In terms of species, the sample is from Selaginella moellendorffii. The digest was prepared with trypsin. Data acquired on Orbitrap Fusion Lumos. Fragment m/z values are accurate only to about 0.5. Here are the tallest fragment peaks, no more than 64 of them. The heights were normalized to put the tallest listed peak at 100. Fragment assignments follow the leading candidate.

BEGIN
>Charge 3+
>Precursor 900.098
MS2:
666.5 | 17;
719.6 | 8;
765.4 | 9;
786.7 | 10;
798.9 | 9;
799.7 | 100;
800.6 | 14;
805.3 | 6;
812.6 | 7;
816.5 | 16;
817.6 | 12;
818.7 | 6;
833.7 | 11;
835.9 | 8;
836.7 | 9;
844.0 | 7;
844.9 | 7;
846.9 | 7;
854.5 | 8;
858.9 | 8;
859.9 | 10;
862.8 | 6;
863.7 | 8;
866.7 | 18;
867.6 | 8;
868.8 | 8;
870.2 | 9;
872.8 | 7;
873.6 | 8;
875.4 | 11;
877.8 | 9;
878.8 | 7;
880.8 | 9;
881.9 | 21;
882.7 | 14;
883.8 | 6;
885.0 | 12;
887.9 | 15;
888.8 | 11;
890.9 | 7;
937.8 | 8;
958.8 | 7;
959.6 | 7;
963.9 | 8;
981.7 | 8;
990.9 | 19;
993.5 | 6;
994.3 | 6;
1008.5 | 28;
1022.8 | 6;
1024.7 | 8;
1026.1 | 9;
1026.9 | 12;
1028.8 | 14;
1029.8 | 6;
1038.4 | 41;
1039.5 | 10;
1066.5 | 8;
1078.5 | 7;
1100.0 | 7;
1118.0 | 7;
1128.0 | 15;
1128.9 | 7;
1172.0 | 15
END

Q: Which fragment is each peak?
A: 666.5 [y5] | 866.7 [y7 +TV] | 937.8 [y8 +A] | 1024.7 [y9 +S] | 786.7 [y14++] | 990.9 [y18++] | 1172.0 [y22++] | 719.6 [b7] | 816.5 [b8 +P] | 1028.8 [b10 +LV] | 1128.0 [b11 +V] | 881.9 [b17++] | 867.6 [y7 isotope] | 1029.8 [b10 isotope] | 1128.9 [b11 isotope]

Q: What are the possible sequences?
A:
1. AWVSGFAPLVVGDDMESATVQEFSR: high, 99%